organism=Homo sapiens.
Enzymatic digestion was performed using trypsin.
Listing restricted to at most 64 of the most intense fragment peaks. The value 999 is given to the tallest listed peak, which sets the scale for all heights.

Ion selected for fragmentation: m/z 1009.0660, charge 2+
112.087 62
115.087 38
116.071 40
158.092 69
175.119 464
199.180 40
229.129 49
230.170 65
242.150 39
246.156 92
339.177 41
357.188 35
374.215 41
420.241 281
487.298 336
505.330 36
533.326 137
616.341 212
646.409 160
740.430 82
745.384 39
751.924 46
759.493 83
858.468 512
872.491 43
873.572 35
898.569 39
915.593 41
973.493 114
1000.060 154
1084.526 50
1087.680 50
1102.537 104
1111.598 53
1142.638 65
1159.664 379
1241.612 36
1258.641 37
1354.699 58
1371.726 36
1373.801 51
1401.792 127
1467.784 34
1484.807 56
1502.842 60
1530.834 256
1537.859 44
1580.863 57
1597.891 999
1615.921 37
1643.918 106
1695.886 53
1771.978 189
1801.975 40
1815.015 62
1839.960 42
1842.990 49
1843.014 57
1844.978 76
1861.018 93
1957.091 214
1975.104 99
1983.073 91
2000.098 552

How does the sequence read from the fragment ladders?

Precursor m/z 1009.0660 at 2+ works out to 2016.117 Da neutral mass.

y series | from C-terminus | start H2O + H+ (19.018):
y1 175.119: +156.101 = R
y2 246.156: +71.037 = A
y3 374.215: +128.059 = Q
y4 487.298: +113.083 = L/I
y5 616.341: +129.043 = E
y6 745.384: +129.043 = E
y7 858.468: +113.084 = L/I
y8 973.493: +115.025 = D
y9 1102.537: +129.044 = E
y10 1258.641: +156.104 = R
y11 1371.726: +113.085 = L/I
y12 1484.807: +113.081 = L/I
y13 1597.891: +113.084 = L/I
From the end of the y ladder to the whole peptide (MH+): 419.23 = D with the terminal +304.21

b ions in order from the N-terminus, measured from a proton (1.007):
b1 420.241: +419.234 = D with the terminal +304.21
b2 533.326: +113.085 = L/I
b3 646.409: +113.083 = L/I
b4 759.493: +113.084 = L/I
b5 915.593: +156.100 = R
b7 1159.664: +244.071 = possibly D + E, or M(+15.99) + P
b9 1401.792: +242.128 = possibly E + L/I
b10 1530.834: +129.042 = E
b11 1643.918: +113.084 = L/I
b12 1771.978: +128.060 = Q
b13 1843.014: +71.036 = A
What remains between the final b ion and the whole peptide (MH+, less water)? 156.10 = R

This spectrum was matched to [TMTpro]-DIILREDLEELQAR, which has a computed mass of 2016.118 Da. The mass differences alone cannot distinguish L from I.

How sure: high
Labelled peaks:
y13+	1597.891
y7+	858.468
y1+	175.119
b7+	1159.664
y4+	487.298
b1+	420.241
b10+	1530.834
y5+	616.341
b12+	1771.978
b3+	646.409
precursor-H2O++	1000.060
b2+	533.326
b9+	1401.792
y8+	973.493
b11+	1643.918
y9+	1102.537
y2+	246.156
b4+	759.493
y1-NH3+	158.092
b7-NH3+	1142.638
a13+	1815.015
imm(R-NH3)	112.087
a10+	1502.842
y11-NH3+	1354.699
y13-NH3+	1580.863
b13+	1843.014
y12+	1484.807
a9+	1373.801
y9-H2O+	1084.526
y2-NH3+	229.129
y3+	374.215
b5+	915.593
int. LQ	242.150
y6+	745.384
b5-NH3+	898.569
y10+	1258.641
a11+	1615.921
y11+	1371.726
a2+	505.330
y10-NH3+	1241.612
y3-NH3+	357.188
y12-NH3+	1467.784